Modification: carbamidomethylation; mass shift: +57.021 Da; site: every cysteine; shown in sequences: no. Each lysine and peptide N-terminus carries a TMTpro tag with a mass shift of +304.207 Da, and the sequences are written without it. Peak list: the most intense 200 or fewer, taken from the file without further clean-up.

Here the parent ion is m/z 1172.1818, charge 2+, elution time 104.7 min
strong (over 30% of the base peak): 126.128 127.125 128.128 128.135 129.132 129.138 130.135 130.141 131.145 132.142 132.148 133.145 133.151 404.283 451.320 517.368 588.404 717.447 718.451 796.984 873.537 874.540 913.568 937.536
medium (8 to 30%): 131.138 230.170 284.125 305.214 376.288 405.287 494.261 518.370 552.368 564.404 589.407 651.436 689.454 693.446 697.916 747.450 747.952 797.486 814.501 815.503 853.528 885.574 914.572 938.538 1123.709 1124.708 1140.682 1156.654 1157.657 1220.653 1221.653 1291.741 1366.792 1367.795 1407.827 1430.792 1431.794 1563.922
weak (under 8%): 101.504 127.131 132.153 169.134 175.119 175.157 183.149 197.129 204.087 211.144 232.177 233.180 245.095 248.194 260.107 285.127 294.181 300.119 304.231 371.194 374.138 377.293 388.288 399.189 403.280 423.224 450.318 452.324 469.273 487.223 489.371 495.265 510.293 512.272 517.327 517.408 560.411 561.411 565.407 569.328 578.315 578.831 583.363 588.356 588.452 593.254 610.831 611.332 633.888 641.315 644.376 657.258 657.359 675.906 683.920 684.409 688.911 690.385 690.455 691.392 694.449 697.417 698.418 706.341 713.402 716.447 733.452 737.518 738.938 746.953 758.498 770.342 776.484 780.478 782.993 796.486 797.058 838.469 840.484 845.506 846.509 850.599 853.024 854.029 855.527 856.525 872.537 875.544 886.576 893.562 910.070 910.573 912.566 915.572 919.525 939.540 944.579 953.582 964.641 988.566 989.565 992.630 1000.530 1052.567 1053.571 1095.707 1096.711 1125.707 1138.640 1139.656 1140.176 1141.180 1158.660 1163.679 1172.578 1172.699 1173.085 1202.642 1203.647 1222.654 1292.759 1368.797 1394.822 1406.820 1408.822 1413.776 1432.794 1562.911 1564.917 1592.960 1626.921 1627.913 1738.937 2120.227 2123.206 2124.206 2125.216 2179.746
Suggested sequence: VLAEPVPLPADPM[Oxidation]ELK (prob. 0.99)
Calculated mass: 2342.3417 Da | Error: +3.2 ppm | Explained intensity: 83% | Bonds covered: 13 of 15 | Protein match: Surfeit locus protein 1 (SURF1, Q15526) | Position in protein: 98-113 | Species: Homo sapiens | Measured neutral mass: 2342.349 Da
Fragment annotation:
126.128,reporter ion
127.125,reporter ion
127.131,reporter ion
128.128,reporter ion
128.135,reporter ion
129.132,reporter ion
129.138,reporter ion
130.135,reporter ion
130.141,reporter ion
131.138,reporter ion
131.145,reporter ion
132.142,reporter ion
132.148,reporter ion
132.153,reporter ion
133.145,reporter ion
133.151,reporter ion
169.134,int(PV-CO)
183.149,int(PL-CO)
197.129,int(PV)
211.144,int(PL)
245.095,int(PM[Oxidation])
284.125,int(PAD)
285.127,int(PAD) M+1
294.181,int(PVP)
305.214,cleaved tag
374.138,int(PM[Oxidation]E)
376.288,a1
377.293,a1 M+1
404.283,b1
405.287,b1 M+1
423.224,int(EPVP)
451.320,y1
452.324,y1 M+1
487.223,int(PM[Oxidation]EL)
489.371,a2
494.261,int(PLPAD)
495.265,int(PLPAD) M+1
517.368,b2
518.370,b2 M+1
560.411,a3
561.411,a3 M+1
564.404,y2
565.407,y2 M+1
578.831,y8-CH4SO++
588.404,b3
589.407,b3 M+1
610.831,y8++
611.332,y8++ M+1
657.258,int(PADPM[Oxidation]E)
689.454,a4
690.455,a4 M+1
693.446,y3
694.449,y3 M+1
717.447,b4
718.451,b4 M+1
776.484,y4-CH4SO
796.486,b5-H2O
814.501,b5
815.503,b5 M+1
840.484,y4
873.537,y5-CH4SO
874.540,y5-CH4SO M+1
875.544,y5-CH4SO M+2
885.574,a6
886.576,a6 M+1
913.568,b6
914.572,b6 M+1
915.572,b6 M+2
919.525,y5-H2O
937.536,y5
938.538,y5 M+1
939.540,y5 M+2
988.566,y6-CH4SO
989.565,y6-CH4SO M+1
1052.567,y6
1053.571,y6 M+1
1095.707,a8
1096.711,a8 M+1
1123.709,b8
1124.708,b8 M+1
1125.707,b8 M+2
1140.176,precursor-CH4SO++
1156.654,y8-CH4SO
1157.657,y8-CH4SO M+1
1158.660,y8-CH4SO M+2
1202.642,y8-H2O
1203.647,y8-H2O M+1
1220.653,y8
1221.653,y8 M+1
1222.654,y8 M+2
1366.792,y10-CH4SO
1367.795,y10-CH4SO M+1
1368.797,y10-CH4SO M+2
1406.820,b11
1407.827,b11 M+1
1408.822,b11 M+2
1413.776,y10-NH3
1430.792,y10
1431.794,y10 M+1
1432.794,y10 M+2
1562.911,y12-CH4SO
1563.922,y12-CH4SO M+1
1564.917,y12-CH4SO M+2
1626.921,y12
1627.913,y12 M+1
1738.937,y13-NH3

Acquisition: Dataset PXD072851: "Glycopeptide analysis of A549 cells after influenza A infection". Recorded for this sample: organism: Homo sapiens; influenza A virus; strain: A549; material: cells; fraction: F14. Digestion was done with trypsin. Fragmentation was done with HCD.